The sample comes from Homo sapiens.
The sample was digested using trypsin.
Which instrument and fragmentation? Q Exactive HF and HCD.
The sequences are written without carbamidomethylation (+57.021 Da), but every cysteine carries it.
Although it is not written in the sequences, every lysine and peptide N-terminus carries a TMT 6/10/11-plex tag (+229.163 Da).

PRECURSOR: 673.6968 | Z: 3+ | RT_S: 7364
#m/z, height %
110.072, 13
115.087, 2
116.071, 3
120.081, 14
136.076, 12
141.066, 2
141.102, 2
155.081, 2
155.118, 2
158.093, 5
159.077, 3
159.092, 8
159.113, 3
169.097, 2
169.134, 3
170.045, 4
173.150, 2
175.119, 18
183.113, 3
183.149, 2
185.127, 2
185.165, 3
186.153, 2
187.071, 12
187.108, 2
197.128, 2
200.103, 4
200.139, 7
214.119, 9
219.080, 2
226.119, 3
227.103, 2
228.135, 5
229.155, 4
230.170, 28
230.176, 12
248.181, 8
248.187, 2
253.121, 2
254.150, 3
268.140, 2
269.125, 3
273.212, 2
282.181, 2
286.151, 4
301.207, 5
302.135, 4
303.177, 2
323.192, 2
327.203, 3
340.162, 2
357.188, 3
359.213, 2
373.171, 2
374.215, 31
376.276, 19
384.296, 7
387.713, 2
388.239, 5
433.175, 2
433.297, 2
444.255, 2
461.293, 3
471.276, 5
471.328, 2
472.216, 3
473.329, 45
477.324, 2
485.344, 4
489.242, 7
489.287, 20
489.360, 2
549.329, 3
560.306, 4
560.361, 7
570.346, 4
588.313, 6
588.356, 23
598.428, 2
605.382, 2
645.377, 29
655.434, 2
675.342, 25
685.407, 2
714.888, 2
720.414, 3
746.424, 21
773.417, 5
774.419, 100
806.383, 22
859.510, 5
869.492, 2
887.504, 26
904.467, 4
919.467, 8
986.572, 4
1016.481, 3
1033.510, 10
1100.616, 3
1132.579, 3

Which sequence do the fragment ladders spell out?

The 3+ precursor at m/z 673.6968 corresponds to a neutral mass of 2018.069 Da.

The y-ion series, read from the C-terminus, with a start of 19.018 (water plus a proton):
y1 175.119: +156.101 = R
y2 303.177: +128.058 = Q
y3 374.215: +71.038 = A
y4 489.242: +115.027 = D
y5 588.313: +99.071 = V
y6 675.342: +87.029 = S
y7 806.383: +131.041 = M
y8 919.467: +113.084 = L/I
y9 1033.510: +114.043 = N
y10 1132.579: +99.069 = V
Gap from the last y ion to MH+: 886.50 = an unresolved gap

The b ladder begins at 1.007 (a proton) and is read from the N-terminus:
b1 301.207: +300.200 = A with the terminal +229.16
b2 388.239: +87.032 = S
b3 489.287: +101.048 = T
b4 588.356: +99.069 = V
b5 645.377: +57.021 = G
b6 774.419: +129.042 = E
b7 887.504: +113.085 = L/I
b8 986.572: +99.068 = V
b9 1100.616: +114.044 = N

The matched sequence, ASTVGEIVNLMSVDAQR, has a theoretical mass of 2018.067 Da. Caveat: nothing in these steps tells L from I.

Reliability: 0.99
Ion assignments: y1 at 175.119; y2 at 303.177; y3 at 374.215; y4 at 489.242; y5 at 588.313; y6 at 675.342; y7 at 806.383; y8 at 919.467; y9 at 1033.510; y10 at 1132.579; b1 at 301.207; b2 at 388.239; b3 at 489.287; b4 at 588.356; b5 at 645.377; b6 at 774.419; b7 at 887.504; b8 at 986.572; b9 at 1100.616; y1-17 at 158.093; y2-17 at 286.151; y3-17 at 357.188; y4-17 at 472.216; y9-17 at 1016.481; b3-18 at 471.276; b4-18 at 570.346; b7-18 at 869.492; a1 at 273.212; a3 at 461.293; a4 at 560.361; a6 at 746.424; a7 at 859.510; int(GE-28) at 159.077; int(SV-28) at 159.113; int(SV-18) at 169.097; int(GE) at 187.071; int(SV) at 187.108; int(AQ) at 200.103; int(NL-28) at 200.139; int(VN) at 214.119; int(MS) at 219.080; int(NL) at 228.135; int(SVD) at 302.135; int(IVN) at 327.203; int(SVDA) at 373.171; int(MSVD) at 433.175; intact tag at 230.170